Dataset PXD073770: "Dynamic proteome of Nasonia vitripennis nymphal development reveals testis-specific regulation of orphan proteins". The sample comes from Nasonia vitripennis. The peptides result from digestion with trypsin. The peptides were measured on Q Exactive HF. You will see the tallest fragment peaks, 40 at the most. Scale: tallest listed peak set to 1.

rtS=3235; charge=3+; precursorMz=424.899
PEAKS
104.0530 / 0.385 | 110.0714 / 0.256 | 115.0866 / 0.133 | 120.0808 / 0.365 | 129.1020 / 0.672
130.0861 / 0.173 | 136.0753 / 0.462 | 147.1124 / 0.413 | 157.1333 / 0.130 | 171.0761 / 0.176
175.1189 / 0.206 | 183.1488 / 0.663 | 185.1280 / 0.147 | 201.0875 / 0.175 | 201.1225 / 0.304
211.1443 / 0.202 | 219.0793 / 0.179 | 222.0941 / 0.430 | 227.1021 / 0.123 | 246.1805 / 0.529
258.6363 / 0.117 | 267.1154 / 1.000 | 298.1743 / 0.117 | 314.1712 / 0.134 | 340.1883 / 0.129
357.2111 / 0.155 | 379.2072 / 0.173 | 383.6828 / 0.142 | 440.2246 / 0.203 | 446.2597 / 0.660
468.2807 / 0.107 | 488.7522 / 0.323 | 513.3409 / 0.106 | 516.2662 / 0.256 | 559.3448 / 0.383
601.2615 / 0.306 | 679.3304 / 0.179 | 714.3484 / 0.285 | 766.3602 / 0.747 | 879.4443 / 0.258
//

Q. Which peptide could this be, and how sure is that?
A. DMKPELLAEVK, probability 99%

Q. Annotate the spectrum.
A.
104.0530	imm(M)
129.1020	y1-H2O
130.0861	y1-NH3
147.1124	y1
219.0793	a2
246.1805	y2
314.1712	int LAE
340.1883	int PEL
357.2111	y3-H2O
446.2597	y4
468.2807	int KPEL
559.3448	y5
601.2615	b5
714.3484	b6
Likely co-fragmented peptide: MYPLSYHFGR/3 at m/z 424.20, with y1 175.1189, y3 379.2072, y4 516.2662, y5 679.3304, y6 766.3602, y7 879.4443